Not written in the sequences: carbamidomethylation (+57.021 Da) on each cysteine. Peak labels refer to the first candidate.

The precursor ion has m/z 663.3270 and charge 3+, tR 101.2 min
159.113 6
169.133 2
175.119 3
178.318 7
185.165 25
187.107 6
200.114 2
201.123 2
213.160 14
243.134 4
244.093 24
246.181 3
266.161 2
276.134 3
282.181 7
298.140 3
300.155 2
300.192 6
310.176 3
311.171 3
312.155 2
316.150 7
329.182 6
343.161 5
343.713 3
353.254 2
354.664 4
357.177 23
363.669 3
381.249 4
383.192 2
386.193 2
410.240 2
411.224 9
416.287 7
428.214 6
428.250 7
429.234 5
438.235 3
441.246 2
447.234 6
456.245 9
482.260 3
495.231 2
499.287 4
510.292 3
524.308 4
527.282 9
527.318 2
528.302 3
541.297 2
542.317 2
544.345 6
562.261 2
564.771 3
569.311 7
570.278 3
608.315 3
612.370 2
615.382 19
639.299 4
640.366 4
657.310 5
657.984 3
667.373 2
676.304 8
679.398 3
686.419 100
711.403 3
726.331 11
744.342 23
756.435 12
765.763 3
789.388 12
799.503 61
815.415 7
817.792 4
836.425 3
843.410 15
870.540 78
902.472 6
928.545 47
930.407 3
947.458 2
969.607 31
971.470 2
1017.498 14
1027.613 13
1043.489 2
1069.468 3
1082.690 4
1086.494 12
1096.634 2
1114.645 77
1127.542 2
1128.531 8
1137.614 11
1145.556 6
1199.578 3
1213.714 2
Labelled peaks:
310.176  y2
447.234  y3
562.261  y4
676.304  y5
789.388  y6
902.472  y7
1017.498  y8
1145.556  y9
200.114  b1
386.193  b2
570.278  b4
657.310  b5
744.342  b6
843.410  b7
971.470  b8
1086.494  b9
1199.578  b10
1127.542  y9-H2O
1128.531  y9-NH3
564.771  y9-NH3++
639.299  b5-H2O
726.331  b6-H2O
363.669  b6-H2O++
1069.468  b9-NH3
815.415  a7
Sequences that fit:
  [Carbamyl]-RWPSSSVQDLLNDHKY, 85%
  other, 15%
Elemental formula: C87H130N26O28
Calculated monoisotopic mass: 1986.9548 Da
Error: +2.2 ppm
Matched intensity: 17%
Cleavages seen: 13 of 15
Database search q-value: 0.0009

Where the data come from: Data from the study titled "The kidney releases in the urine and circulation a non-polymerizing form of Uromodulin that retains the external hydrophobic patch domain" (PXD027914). Enzyme used for proteolysis: trypsin. Fragment ions were generated by HCD.